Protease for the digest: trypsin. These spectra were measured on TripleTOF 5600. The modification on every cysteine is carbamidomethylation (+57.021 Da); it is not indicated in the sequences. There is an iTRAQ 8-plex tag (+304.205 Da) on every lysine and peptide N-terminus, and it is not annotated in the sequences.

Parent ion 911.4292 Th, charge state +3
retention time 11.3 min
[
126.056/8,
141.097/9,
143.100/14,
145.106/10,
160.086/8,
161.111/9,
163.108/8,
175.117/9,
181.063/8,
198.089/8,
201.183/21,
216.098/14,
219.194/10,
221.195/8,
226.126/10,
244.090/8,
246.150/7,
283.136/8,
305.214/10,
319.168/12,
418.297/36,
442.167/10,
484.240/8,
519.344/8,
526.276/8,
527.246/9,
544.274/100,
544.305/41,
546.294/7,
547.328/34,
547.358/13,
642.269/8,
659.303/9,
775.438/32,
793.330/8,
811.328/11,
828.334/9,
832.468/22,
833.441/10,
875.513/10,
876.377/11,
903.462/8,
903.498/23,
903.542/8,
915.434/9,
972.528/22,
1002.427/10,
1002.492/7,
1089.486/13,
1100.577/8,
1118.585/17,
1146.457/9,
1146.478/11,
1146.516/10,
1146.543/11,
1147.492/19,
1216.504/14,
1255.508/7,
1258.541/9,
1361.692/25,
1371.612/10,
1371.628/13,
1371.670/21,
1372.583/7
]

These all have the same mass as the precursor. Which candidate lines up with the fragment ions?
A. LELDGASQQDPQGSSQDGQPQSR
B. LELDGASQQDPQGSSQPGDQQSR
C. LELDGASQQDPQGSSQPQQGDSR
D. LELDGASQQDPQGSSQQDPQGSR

D, sequence LELDGASQQDPQGSSQQDPQGSR. b and y ions that find a matching peak: 11 for A, 11 for B, 11 for C and 14 for D.

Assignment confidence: very high, 99%
Peak assignments: 175.117 y1; 319.168 y3; 160.086 y3^2+; 544.274 y5; 659.303 y6; 915.434 y8; 1089.486 y10; 1146.516 y11; 1371.628 y13; 418.297 b1; 547.328 b2; 775.438 b4; 832.468 b5; 903.498 b6; 1118.585 b8; 1361.692 b10; 526.276 y5-H2O; 527.246 y5-NH3; 642.269 y6-NH3; 972.528 b7-H2O; 1100.577 b8-H2O; 519.344 a2; 244.090 int. QD; 283.136 int. PQG